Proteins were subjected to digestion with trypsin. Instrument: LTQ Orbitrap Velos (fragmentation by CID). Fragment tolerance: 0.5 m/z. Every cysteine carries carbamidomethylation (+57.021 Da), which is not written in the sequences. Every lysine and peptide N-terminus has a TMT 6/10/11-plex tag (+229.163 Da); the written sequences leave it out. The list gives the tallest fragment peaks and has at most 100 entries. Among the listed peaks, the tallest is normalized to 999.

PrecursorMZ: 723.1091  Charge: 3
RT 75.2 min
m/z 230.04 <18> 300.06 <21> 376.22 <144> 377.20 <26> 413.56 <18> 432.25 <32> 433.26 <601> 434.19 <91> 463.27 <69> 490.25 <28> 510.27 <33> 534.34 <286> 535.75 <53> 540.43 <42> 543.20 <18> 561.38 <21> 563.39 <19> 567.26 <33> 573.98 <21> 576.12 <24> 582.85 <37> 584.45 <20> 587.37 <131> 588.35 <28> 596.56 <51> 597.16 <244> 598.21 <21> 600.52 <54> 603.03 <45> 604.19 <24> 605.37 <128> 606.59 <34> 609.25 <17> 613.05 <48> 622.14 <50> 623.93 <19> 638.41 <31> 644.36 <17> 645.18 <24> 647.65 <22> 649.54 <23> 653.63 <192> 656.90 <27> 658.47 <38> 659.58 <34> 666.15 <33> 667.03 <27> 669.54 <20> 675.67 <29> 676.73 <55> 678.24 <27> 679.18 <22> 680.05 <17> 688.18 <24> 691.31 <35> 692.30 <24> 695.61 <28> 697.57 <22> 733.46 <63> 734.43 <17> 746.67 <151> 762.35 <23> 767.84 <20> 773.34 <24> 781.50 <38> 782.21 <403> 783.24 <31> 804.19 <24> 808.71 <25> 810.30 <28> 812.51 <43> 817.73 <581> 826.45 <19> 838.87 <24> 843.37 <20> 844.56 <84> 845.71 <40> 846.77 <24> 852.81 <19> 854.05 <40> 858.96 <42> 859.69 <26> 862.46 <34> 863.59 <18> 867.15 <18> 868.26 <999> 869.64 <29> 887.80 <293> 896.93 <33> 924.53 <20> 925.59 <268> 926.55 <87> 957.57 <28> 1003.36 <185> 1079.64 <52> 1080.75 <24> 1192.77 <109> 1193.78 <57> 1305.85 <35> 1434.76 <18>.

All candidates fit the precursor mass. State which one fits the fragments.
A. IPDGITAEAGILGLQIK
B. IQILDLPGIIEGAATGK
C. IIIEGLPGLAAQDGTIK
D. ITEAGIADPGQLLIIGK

B, namely IQILDLPGIIEGAATGK.

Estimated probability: 99%
Marked peaks: 376.22 y1, 433.26 y2, 534.34 y3, 605.37 y4, 733.46 y6, 862.46 y7, 697.57 b4, 812.51 b5, 925.59 b6, 1079.64 b8, 540.43 b8++, 1192.77 b9, 597.16 b9++, 1305.85 b10, 653.63 b10++, 746.67 b12++, 782.21 b13++, 817.73 b14++, 868.26 b15++, 587.37 y4-H2O, 658.47 y5-H2O, 844.56 y7-H2O, 957.57 y8-H2O, 887.80 b16-H2O++, 377.20 y1 M+1, 434.19 y2 M+1, 734.43 y6 M+1, 845.71 y7-H2O M+1, 863.59 y7 M+1, 926.55 b6 M+1, 1080.75 b8 M+1, 1193.78 b9 M+1